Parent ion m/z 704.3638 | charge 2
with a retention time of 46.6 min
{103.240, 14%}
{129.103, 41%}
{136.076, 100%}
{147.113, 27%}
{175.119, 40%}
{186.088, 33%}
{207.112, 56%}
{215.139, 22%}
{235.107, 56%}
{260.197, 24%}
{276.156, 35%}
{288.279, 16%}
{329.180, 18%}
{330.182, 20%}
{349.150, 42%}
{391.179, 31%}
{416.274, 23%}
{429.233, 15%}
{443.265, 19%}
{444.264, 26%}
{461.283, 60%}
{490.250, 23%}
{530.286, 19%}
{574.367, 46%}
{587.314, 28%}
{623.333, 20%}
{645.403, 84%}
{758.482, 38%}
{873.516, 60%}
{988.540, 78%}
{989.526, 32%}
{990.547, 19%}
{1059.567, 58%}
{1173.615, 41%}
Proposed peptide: YANADDIAISAKR (confidence 99%)
PTMs: none; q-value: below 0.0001; Protein match: Nitroreductase (BATR1942_15900, A0ABN3ZDM7); Order taken from the database: Y1-A2, S10-K12
Fragment annotation:
175.119: y1
461.283: y4
574.367: y5
645.403: y6
758.482: y7
873.516: y8
988.540: y9
1059.567: y10
1173.615: y11
587.314: y11++
235.107: b2
349.150: b3
207.112: a2
186.088: int AN
136.076: Imm-Y

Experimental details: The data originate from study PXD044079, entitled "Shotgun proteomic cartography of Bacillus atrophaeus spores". The sample was sourced from Bacillus atrophaeus ATCC 9372. The sample: strain: ATCC 9372; material: spores; extract: SDS-PAGE single band, trypsin digest. Proteolysis: trypsin. The mass spectrometer was Q Exactive HF.